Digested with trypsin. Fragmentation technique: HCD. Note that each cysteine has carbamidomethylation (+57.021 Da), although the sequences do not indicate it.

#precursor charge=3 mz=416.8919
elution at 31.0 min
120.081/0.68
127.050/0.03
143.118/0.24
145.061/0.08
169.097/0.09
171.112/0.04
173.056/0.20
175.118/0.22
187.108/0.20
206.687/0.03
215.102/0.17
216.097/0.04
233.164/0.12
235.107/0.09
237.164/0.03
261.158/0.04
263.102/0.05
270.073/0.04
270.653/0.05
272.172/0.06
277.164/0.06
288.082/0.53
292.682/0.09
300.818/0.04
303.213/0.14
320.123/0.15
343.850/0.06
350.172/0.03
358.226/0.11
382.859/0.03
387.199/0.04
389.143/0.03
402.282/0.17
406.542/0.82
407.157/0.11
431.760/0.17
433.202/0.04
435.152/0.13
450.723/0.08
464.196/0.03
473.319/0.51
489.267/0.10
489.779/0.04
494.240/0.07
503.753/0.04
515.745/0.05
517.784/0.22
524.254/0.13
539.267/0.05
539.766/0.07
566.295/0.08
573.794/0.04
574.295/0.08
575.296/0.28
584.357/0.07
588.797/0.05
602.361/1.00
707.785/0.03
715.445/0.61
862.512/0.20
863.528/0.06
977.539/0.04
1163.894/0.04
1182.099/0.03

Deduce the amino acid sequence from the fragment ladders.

The precursor is at m/z 416.8919, its charge is 3+, and its neutral mass is 1247.654 Da.

From a start of water plus a proton (19.018), the y ions read from the C-terminal end:
y1 175.118: +156.100 = R
y2 303.213: +128.095 = K
y3 402.282: +99.069 = V
y4 473.319: +71.037 = A
y5 602.361: +129.042 = E
y6 715.445: +113.084 = L/I
y7 862.512: +147.067 = F
y8 977.539: +115.027 = D
Final y -> MH+: 271.12 = a mass that would fit D + R

Sequence with mass gaps: {271.12}DFLEAVKR. Leu and Ile weigh the same, so both are written L.

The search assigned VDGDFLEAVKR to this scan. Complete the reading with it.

VDG weighs 271.117, for the gap of 271.12.
Peptide mass: 1247.651 Da (calculated).

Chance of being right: 99%
Marked peaks: 175.118 is y1+, 303.213 is y2+, 402.282 is y3+, 473.319 is y4+, 237.164 is y4++, 602.361 is y5+, 715.445 is y6+, 358.226 is y6++, 862.512 is y7+, 431.760 is y7++, 977.539 is y8+, 517.784 is y9++, 575.296 is y10++, 215.102 is b2+, 584.357 is y5-H2O+, 292.682 is y5-H2O++, 566.295 is y10-H2O++, 187.108 is a2+, 143.118 is int AV-CO, 145.061 is int DG-CO, 171.112 is int AV, 173.056 is int DG, 233.164 is int FL-CO, 235.107 is int DF-CO, 261.158 is int FL, 263.102 is int DF, 288.082 is int DGD, 320.123 is int GDF, 435.152 is int DGDF, 120.081 is immonium F